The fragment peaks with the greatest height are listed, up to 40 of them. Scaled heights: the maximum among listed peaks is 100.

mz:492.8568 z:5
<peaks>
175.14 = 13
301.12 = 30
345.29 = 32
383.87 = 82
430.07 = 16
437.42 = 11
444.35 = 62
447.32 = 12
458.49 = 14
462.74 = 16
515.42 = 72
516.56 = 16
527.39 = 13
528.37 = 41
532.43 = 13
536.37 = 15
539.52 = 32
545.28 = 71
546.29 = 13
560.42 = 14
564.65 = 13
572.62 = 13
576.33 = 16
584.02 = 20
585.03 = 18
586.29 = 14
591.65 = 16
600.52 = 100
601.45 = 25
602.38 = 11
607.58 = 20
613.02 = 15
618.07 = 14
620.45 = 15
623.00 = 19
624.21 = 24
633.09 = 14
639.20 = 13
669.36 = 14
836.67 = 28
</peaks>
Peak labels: no ion series assigned
Best hit: unassigned

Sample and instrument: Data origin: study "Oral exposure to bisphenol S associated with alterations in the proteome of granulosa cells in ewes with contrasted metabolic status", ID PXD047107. Sampled organism(s): Ovis aries. Digestion protease: trypsin. The peptides were measured on LTQ Orbitrap Velos. The fragment scans are low resolution (about ±0.5 m/z).